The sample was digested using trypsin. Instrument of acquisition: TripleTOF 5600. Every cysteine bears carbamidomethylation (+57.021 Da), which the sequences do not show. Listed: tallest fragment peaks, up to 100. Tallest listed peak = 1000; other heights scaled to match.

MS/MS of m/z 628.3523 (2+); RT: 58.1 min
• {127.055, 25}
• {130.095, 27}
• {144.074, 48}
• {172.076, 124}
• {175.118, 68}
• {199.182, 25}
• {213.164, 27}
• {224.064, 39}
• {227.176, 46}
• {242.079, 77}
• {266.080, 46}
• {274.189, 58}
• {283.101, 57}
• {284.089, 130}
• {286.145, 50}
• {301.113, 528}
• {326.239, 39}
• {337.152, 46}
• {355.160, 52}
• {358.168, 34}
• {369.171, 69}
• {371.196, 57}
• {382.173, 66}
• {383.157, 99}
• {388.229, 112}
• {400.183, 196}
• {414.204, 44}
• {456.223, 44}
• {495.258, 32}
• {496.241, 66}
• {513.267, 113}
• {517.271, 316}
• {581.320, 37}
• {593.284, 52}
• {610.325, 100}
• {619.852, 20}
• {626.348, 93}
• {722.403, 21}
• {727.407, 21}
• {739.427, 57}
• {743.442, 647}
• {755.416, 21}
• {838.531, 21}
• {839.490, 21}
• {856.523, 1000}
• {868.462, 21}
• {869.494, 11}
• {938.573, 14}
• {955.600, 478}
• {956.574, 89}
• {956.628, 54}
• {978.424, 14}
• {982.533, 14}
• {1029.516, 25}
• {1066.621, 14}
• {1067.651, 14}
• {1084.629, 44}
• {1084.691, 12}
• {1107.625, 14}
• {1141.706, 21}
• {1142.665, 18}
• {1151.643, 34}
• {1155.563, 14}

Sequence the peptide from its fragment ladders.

A precursor at m/z 628.3523 with charge 2+ means a neutral mass of 1254.690 Da.

For the y series, read from the C-terminus and start from water plus a proton (19.018):
y1 175.118: +156.100 = R
y2 274.189: +99.071 = V
y3 388.229: +114.040 = N
y4 517.271: +129.042 = E
y6 743.442: +226.171 = possibly L/I + L/I
y7 856.523: +113.081 = L/I
y8 955.600: +99.077 = V
y9 1084.629: +129.029 = E
Final y -> MH+: 171.07 = a gap that fits G + N (order open)

b ions in order from the N-terminus, measured from a proton (1.007):
b? 301.113: +300.106 = a gap that fits H + Y, or N + W (order open)
b? 400.183: +99.070 = V
b? 513.267: +113.084 = L/I
b? 626.348: +113.081 = L/I
b? 739.427: +113.079 = L/I
b? 868.462: +129.035 = E
From the final b ion to the full peptide (MH+, water subtracted): 369.22 = residues left unassigned

Sequence with mass gaps: <171.07>EVLLLENVR. Leu and Ile weigh the same, so both are written L.

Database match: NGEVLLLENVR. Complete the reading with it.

171.07 Da is NG, whose residues add up to 171.064.
The peptide's calculated mass is 1254.693 Da.

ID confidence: confident, 99%
Explained peaks:
* 856.523 = y7
* 743.442 = y6
* 301.113 = b3
* 955.600 = y8
* 517.271 = y4
* 400.183 = b4
* 284.089 = b3-NH3
* 513.267 = b5
* 388.229 = y3
* 383.157 = b4-NH3
* 626.348 = b6
* 175.118 = y1
* 496.241 = b5-NH3
* 382.173 = b4-H2O
* 274.189 = y2
* 283.101 = b3-H2O
* 739.427 = b7
* 227.176 = int(LL)
* 1084.629 = y9
* 495.258 = b5-H2O
* 199.182 = int(LL-CO)
* 868.462 = b8
* 722.403 = b7-NH3
* 838.531 = y7-H2O
* 839.490 = y7-NH3
* 619.852 = parent-NH3 2+
* 938.573 = y8-NH3
* 982.533 = b9
* 1066.621 = y9-H2O